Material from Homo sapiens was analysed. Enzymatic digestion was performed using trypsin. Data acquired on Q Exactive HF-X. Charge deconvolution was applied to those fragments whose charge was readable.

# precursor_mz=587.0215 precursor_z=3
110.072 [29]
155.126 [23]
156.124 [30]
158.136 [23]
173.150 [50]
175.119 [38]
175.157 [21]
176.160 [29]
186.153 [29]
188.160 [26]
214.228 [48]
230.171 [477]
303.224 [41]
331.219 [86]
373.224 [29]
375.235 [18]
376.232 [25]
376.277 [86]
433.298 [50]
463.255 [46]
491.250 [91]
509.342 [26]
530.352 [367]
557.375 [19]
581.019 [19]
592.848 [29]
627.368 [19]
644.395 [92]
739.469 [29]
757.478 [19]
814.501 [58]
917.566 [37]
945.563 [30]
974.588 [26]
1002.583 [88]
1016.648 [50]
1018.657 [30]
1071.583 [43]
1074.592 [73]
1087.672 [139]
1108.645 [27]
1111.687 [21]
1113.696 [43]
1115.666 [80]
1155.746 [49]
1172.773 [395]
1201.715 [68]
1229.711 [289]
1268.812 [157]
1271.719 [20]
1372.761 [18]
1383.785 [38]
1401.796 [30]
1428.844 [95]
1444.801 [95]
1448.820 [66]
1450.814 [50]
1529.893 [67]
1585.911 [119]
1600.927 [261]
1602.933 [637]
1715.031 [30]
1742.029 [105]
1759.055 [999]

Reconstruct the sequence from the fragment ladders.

Precursor m/z 587.0215 at 3+ works out to 1758.043 Da neutral mass.

The y-ion series, read from the C-terminus, with a start of 19.018 (water plus a proton):
y1 376.277: +357.259 = K(+229.16)
y2 433.298: +57.021 = G
y3 530.352: +97.054 = P
y4 644.395: +114.043 = N
y5 757.478: +113.083 = L/I
y6 814.501: +57.023 = G
y8 1268.812: +454.311 = a gap that may be K(+229.16) + P (this step gives no order)
y9 1428.844: +160.032 = C(+57.02)
From the end of the y ladder to the whole peptide (MH+): 330.21 = T with the terminal +229.16

b ladder, read from the N-terminal end, beginning with a proton (1.007):
b1 331.219: +330.212 = T with the terminal +229.16
b2 491.250: +160.031 = C(+57.02)
b4 945.563: +454.313 = a gap that may be K(+229.16) + P (this step gives no order)
b5 1002.583: +57.020 = G
b6 1115.666: +113.083 = L/I
b7 1229.711: +114.045 = N
b9 1383.785: +154.074 = a gap that may be G + P (this step gives no order)
MH+ less water exceeds the last b ion by 357.25, corresponding to K(+229.16)

Partial sequence: (tmt)-TC(cam)<454.313>GLNPGK(tmt). Any L could be I.

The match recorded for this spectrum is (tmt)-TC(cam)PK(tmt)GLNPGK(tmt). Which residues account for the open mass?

PK(tmt) accounts for the 454.313 gap (calc. 454.311).
The peptide's calculated mass is 1758.043 Da.

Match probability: 0.99
Annotated peaks: precursor 1759.055, tag ion 230.171, y3 530.352, b7 1229.711, y8 1268.812, a6 1087.672, y9 1428.844, y4 644.395, b2 491.250, b5 1002.583, b1 331.219, y1 376.277, b6 1115.666, a7 1201.715, y6 814.501, y2 433.298, a2 463.255, a1 303.224, b9 1383.785, a4 917.566, b4 945.563, int. PK(tmt)GLN 739.469, a5 974.588, y4-NH3 627.368, y5 757.478, precursor-H2O^3+ 581.019